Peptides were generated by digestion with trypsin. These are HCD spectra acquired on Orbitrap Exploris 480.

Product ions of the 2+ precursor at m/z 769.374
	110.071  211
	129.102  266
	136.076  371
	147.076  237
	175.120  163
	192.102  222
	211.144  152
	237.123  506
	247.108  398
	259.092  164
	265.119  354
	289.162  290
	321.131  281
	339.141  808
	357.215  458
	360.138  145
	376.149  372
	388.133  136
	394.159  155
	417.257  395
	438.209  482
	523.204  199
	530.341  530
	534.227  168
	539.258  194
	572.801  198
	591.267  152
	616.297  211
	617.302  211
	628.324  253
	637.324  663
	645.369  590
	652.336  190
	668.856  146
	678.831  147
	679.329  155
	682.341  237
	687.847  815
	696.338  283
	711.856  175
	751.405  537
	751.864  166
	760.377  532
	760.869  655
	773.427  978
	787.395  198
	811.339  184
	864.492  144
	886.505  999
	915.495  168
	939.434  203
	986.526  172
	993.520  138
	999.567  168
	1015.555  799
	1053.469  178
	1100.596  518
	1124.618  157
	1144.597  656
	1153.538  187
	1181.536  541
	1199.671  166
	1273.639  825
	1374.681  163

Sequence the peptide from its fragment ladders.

A precursor at m/z 769.374 with charge 2+ means a neutral mass of 1536.733 Da.

Reading the y ions from the C-terminus, with water plus a proton (19.018) as the start:
y1 175.120: +156.102 = R
y2 289.162: +114.042 = N
y3 417.257: +128.095 = K
y4 530.341: +113.084 = L/I
y5 645.369: +115.028 = D
y6 773.427: +128.058 = Q
y7 886.505: +113.078 = L/I
y8 1015.555: +129.050 = E
y9 1144.597: +129.042 = E
y10 1273.639: +129.042 = E
y11 1374.681: +101.042 = T
From the last y ion to the whole peptide (MH+): 163.06 = Y

b ladder from the N-terminus, baseline proton = 1.007:
b2 265.119: +264.112 = a mass that would fit T + Y
b3 394.159: +129.040 = E
b4 523.204: +129.045 = E

YTEEELQDIKNR matches; calculated mass 1536.742 Da. The steps do not tell L from I, so the letters chosen there are not shown by the ladders.

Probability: 0.90
Identified fragments:
136.076	imm Y
175.120	y1
237.123	a2
247.108	b2-H2O
259.092	internal EE
265.119	b2
289.162	y2
357.215	internal DIK
360.138	internal TEE
376.149	b3-H2O
388.133	internal EEE
394.159	b3
417.257	y3
523.204	b4
530.341	y4
572.801	y9(2+)
616.297	b10-H2O(2+)
628.324	y10-H2O(2+)
637.324	y10(2+)
645.369	y5
679.329	y11-NH3(2+)
687.847	y11(2+)
760.377	p-H2O(2+)
760.869	p-NH3(2+)
773.427	y6
886.505	y7
1015.555	y8
1144.597	y9
1273.639	y10
1374.681	y11